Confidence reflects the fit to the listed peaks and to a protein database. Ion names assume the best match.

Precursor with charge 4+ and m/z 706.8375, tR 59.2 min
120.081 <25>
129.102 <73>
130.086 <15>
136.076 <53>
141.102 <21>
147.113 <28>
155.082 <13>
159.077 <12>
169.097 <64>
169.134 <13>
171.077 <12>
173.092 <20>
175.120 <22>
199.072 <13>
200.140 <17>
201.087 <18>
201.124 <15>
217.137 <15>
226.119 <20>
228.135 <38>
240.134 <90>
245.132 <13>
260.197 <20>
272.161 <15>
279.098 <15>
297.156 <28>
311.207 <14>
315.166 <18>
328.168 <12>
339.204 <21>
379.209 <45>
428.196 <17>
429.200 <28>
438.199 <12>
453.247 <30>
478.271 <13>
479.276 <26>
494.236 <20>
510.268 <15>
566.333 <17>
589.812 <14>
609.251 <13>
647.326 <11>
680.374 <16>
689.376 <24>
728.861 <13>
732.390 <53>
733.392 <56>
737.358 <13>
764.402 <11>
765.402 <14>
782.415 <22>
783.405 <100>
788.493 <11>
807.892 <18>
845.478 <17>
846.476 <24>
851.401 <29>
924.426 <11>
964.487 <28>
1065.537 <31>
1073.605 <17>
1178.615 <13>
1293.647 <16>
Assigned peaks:
| m/z | ion |
|---|---|
| 175.12 | y1 +R |
| 379.21 | y3 +GF |
| 494.24 | y4 +N(+0.98) |
| 737.36 | y6 +KD |
| 851.40 | y7 +N |
| 964.49 | y8 +L |
| 1065.54 | y9 +T |
| 1178.62 | y10 +L |
| 589.81 | y10^2+ |
| 1293.65 | y11 +D |
| 647.33 | y11^2+ |
| 728.86 | y12^2+ +Y |
| 807.89 | y14^2+ +SA |
| 924.43 | b8 |
| 120.08 | imm. F |
| 136.08 | imm. Y |
ID: KTEFTTSENTASAYDLTLNKDN(+0.98)GFR (confidence 99%)
Formula: C121H186N32O46; Mass error: +0.4 ppm; Precursor neutral mass: 2823.321 Da; Order taken from the database: K1-E8, N9-A11, S12-A13, K20-D21, G23-F24

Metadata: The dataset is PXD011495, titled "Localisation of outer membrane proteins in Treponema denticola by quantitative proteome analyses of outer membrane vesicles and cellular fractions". The sample was taken from Treponema denticola ATCC 35405. Sample conditions: strain: ATCC 35405. Enzyme used for proteolysis: trypsin. Fragmentation: HCD; instrument: Q Exactive.